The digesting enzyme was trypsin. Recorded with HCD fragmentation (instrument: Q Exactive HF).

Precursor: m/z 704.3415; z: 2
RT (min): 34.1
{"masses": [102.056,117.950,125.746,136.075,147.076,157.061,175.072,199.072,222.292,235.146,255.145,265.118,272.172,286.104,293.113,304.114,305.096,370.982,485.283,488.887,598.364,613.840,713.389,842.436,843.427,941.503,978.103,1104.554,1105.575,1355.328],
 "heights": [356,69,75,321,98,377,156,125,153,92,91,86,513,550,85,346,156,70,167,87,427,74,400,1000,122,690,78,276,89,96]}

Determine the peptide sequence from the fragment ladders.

The precursor, m/z 704.3415 with charge state 2+, has neutral mass 1406.668 Da.

y ladder as read from the C-terminus, with water plus a proton (19.018) as the base:
y2 272.172: +253.154 = a gap (could be P + R, in either order)
y4 485.283: +213.111 = a gap (could be G + R, or N + V, in either order)
y5 598.364: +113.081 = L/I
y6 713.389: +115.025 = D
y7 842.436: +129.047 = E
y8 941.503: +99.067 = V
y9 1104.554: +163.051 = Y
Beyond the last y ion, up to the whole peptide (MH+): 303.12 = a gap (could be M(+15.99) + R, in either order)

The b-ion series, read from the N-terminus, with a start of 1.007 (one proton):
b2 175.072: +174.065 = a mass that would fit S + S
b3 304.114: +129.042 = E

Putting the steps together: <gap 174.065>EYVEDL<gap 213.111><gap 253.154>. This is not a full sequence. I and L are not distinguished.

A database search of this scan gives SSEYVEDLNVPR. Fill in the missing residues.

174.065: SS, 174.064 by calculation
213.111: NV, 213.111 by calculation
253.154: PR, 253.154 by calculation
Its calculated mass is 1406.668 Da, and the precursor gives 1406.668.

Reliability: 0.99
Assigned peaks:
102.06: E immonium
136.08: Y immonium
147.08: a_2
157.06: b_2-H2O
175.07: b_2
255.15: y_2-NH3
265.12: internal EY-CO
272.17: y_2
286.10: b_3-H2O
293.11: internal EY
304.11: b_3
485.28: y_4
598.36: y_5
713.39: y_6
842.44: y_7
941.50: y_8
1104.55: y_9